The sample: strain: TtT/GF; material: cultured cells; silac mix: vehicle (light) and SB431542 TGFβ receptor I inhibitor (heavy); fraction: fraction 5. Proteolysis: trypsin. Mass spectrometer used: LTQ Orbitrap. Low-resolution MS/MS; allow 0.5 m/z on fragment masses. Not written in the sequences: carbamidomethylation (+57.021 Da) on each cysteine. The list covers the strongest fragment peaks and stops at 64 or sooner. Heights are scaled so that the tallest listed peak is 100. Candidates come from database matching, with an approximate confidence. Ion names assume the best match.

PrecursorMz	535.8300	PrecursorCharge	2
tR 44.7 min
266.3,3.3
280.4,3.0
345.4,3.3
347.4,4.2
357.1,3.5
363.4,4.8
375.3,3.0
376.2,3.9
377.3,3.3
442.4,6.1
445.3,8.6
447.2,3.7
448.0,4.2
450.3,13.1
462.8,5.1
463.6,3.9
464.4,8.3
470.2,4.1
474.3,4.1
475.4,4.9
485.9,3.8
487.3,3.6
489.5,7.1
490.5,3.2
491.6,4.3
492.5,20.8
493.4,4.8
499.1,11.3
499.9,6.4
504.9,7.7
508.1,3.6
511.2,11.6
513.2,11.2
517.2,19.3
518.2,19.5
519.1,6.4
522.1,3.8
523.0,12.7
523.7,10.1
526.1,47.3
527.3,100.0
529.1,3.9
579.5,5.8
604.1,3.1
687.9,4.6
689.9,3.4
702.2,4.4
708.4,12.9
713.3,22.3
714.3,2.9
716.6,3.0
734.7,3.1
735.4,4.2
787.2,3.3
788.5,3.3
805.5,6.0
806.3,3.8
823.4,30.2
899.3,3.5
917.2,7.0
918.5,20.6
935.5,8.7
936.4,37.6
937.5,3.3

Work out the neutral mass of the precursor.
Multiplying (m/z − 1.00728) by 2 gives a neutral mass of 1069.645 Da.

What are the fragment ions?
- 266.3: y2 +LK(+6)
- 450.3: y4 +AL
- 708.4: y6 +EE
- 823.4: y7 +D
- 936.4: y8 +L
- 918.5: b8
- 474.3: b4-H2O
- 937.5: y8 isotope

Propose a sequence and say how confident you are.
- K(+6)LDEEALLK(+6) 99%

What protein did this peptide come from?
U4/U6.U5 tri-snRNP-associated protein 1 (Sart1, Q9Z315), residues 755 to 763.

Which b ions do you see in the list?
b8.

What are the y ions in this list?
y2, y4, y6, y7 and y8.